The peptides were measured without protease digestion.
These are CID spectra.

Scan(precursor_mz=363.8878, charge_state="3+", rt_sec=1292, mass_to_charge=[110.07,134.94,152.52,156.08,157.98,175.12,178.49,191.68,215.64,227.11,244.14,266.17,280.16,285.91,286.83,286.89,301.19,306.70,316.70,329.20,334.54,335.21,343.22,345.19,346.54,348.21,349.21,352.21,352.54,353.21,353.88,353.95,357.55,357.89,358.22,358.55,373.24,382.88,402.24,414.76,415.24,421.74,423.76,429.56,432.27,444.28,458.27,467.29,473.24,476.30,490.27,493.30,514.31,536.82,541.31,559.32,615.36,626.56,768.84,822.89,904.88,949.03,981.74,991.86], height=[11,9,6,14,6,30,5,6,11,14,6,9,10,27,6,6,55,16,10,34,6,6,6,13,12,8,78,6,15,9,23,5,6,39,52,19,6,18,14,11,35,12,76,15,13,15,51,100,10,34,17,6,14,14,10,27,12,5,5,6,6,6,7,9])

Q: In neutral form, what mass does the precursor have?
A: 1088.642 Da, calculated as (m/z − 1.00728) × 3.

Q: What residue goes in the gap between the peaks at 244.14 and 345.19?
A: Observed difference: 101.05. Matching residue: threonine (T). Residue mass: 101.05.

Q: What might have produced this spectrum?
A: SRTITVTRR
Confidence in the match: 0.99

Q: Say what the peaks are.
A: 175.12 [y1] | 432.27 [y3] | 266.17 [y4^2] | 316.70 [y5^2] | 373.24 [y6^2] | 423.76 [y7^2] | 244.14 [b2] | 345.19 [b3] | 458.27 [b4] | 559.32 [b5] | 280.16 [b5^2] | 415.24 [y3-NH3] | 514.31 [y4-NH3] | 615.36 [y5-NH3] | 414.76 [y7-H2O^2] | 493.30 [y8-NH3^2] | 227.11 [b2-NH3] | 541.31 [b5-H2O] | 357.89 [parent-H2O^3] | 358.22 [parent-NH3^3]